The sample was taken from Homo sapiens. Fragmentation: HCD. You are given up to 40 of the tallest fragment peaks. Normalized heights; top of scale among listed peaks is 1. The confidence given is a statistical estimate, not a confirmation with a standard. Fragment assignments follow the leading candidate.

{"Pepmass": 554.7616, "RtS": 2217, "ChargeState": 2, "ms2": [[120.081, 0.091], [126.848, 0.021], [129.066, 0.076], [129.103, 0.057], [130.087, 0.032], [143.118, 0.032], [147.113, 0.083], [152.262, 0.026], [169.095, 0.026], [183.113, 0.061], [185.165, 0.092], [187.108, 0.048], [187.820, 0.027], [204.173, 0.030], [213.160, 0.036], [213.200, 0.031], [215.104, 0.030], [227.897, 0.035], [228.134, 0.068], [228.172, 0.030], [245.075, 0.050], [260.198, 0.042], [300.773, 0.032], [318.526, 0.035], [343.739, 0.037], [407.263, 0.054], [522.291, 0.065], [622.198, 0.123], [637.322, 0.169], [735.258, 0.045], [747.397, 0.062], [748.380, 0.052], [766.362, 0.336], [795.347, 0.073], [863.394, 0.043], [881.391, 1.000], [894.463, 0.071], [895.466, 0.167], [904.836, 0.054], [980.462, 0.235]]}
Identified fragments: 147.113: y(1), 260.198: y(2), 407.263: y(3), 522.291: y(4), 637.322: y(5), 766.362: y(6), 881.391: y(7), 980.462: y(8), 129.066: b(2), 228.134: b(3), 129.103: y(1)-H2O, 130.087: y(1)-NH3, 863.394: y(7)-H2O, 187.108: internal VD-CO, 215.104: internal VD, 120.081: F immonium
Proposed peptide: GAVDEDDFIK [secure, 99%]
PTMs: none
Molecular formula: C48H73N11O19
Calculated mass: 1107.5084 Da
Precursor mass error: +0.2 ppm
Matched intensity: 66%
Bond coverage: 8 of 9
Protein: CLIP-associating protein 2 (CLASP2, O75122)
Measured neutral mass: 1107.509 Da
Stretches of unproven order: G1-A2